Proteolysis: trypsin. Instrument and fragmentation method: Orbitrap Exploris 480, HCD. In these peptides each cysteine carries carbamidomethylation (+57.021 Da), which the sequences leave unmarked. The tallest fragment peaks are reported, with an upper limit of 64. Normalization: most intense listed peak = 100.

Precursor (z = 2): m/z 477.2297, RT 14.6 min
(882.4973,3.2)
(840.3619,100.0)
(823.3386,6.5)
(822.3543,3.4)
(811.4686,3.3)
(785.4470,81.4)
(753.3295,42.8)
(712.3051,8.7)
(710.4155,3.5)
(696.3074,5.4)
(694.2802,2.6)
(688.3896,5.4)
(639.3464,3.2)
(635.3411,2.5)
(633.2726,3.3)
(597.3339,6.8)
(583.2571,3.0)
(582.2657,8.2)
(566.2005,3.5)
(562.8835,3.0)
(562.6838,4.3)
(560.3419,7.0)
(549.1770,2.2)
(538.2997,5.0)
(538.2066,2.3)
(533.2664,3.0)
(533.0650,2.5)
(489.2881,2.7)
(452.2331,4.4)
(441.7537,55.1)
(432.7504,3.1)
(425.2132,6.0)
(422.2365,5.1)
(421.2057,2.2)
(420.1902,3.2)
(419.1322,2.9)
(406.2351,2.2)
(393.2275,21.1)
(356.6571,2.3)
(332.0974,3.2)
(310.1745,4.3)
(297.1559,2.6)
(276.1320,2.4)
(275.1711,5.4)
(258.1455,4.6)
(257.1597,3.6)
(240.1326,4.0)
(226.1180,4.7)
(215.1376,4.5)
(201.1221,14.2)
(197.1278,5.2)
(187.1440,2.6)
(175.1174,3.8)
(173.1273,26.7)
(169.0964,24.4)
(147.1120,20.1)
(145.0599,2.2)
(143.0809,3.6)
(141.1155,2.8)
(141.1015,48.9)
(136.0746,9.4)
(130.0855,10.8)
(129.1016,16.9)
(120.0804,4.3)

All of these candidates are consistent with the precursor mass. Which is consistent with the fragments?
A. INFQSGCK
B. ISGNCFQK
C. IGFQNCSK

B, which is ISGNCFQK. b and y ions matched: 2 for A, 9 for B and 2 for C.

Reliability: 0.99
Peak assignments: [(120.0804, "immonium F"), (129.1016, "y1-H2O"), (130.0855, "y1-NH3"), (147.1120, "y1"), (173.1273, "a2"), (201.1221, "b2"), (240.1326, "b3-H2O"), (257.1597, "y2-H2O"), (258.1455, "b3"), (275.1711, "y2"), (332.0974, "int(GNC)"), (419.1322, "int(SGNC)"), (422.2365, "y3"), (582.2657, "y4"), (696.3074, "y5"), (753.3295, "y6"), (822.3543, "y7-H2O"), (823.3386, "y7-NH3"), (840.3619, "y7")]